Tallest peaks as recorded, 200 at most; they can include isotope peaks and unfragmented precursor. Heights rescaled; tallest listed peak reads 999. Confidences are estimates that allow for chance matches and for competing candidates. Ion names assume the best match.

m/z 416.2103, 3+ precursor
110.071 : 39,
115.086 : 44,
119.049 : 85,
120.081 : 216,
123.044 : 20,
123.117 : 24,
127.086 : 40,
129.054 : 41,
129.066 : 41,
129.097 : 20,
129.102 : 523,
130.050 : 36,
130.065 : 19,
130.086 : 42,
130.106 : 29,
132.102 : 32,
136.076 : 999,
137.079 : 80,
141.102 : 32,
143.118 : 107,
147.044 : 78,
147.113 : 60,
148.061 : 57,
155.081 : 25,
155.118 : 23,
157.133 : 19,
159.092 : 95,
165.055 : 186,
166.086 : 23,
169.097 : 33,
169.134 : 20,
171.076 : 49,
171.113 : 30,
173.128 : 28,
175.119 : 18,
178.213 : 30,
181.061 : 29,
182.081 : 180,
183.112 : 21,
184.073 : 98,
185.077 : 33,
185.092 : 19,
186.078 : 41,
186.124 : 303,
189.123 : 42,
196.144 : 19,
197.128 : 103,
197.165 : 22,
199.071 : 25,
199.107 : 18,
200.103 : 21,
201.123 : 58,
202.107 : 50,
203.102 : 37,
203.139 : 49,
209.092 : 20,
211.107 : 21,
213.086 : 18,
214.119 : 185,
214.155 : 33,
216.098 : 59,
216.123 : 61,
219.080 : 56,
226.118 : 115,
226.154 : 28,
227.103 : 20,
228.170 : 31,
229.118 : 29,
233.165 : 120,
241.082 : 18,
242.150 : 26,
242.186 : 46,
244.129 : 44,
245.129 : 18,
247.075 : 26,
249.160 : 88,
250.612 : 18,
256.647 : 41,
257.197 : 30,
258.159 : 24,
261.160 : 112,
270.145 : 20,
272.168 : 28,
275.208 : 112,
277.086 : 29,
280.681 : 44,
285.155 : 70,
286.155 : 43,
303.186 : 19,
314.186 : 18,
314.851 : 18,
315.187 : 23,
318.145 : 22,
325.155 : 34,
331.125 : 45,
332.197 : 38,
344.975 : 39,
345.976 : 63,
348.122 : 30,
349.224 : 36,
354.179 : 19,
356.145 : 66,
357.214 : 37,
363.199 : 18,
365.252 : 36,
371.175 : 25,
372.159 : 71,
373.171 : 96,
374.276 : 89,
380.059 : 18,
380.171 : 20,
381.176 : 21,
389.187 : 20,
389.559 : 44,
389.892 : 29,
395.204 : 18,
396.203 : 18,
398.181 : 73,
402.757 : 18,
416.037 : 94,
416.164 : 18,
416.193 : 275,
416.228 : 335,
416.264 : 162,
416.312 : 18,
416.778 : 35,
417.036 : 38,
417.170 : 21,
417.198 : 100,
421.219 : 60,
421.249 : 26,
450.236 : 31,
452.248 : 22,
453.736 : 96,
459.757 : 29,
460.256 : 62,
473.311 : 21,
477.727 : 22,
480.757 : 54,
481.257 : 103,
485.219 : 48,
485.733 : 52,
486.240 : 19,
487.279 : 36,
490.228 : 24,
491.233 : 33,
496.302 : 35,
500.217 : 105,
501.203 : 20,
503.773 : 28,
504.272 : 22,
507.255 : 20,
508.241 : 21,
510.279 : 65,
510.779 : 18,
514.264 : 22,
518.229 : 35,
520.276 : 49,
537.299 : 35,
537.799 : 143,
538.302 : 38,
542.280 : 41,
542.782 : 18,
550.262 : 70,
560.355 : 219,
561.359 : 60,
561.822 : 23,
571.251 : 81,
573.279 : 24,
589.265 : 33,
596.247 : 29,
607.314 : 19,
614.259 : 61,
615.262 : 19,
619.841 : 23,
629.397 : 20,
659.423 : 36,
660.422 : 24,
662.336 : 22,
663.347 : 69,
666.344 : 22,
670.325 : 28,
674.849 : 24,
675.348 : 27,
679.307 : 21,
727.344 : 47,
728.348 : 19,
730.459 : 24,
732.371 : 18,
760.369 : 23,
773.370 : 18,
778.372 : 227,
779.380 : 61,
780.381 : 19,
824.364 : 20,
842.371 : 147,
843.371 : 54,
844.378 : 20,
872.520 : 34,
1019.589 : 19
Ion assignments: 182.081 y1 | 485.219 y3 | 614.259 y4 | 727.344 y5 | 842.371 y6 | 485.733 y7^2 | 542.280 y8^2 | 520.276 b4 | 459.757 b7^2 | 421.219 y3-CH4SO | 550.262 y4-CH4SO | 596.247 y4-H2O | 663.347 y5-CH4SO | 778.372 y6-CH4SO | 824.364 y6-H2O | 453.736 y7-CH4SO^2 | 510.279 y8-CH4SO^2 | 249.160 a2 | 357.214 LKD internal | 514.264 DIER internal | 136.076 imm Y | 137.079 imm Y isotope | 486.240 y7^2 isotope | 510.779 y8-CH4SO^2 isotope | 542.782 y8^2 isotope | 615.262 y4 isotope | 728.348 y5 isotope | 779.380 y6-CH4SO isotope | 780.381 y6-CH4SO 2nd isotope | 843.371 y6 isotope | 844.378 y6 2nd isotope
Hits: {"YLKDIERM(ox)Y": "very high"}
Modified residues: oxidation on M8
Monoisotopic mass: 1245.6064 Da
Precursor mass error: +2.2 ppm
Share of listed intensity explained: 24%
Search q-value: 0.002
Species: Homo sapiens

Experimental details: Species sampled: Homo sapiens. The sample: extract: HLA-I bound peptides (immunoprecipitation). The analysis was done without digesting the sample with a protease. Fragmentation by HCD; spectra measured on Orbitrap Fusion Lumos.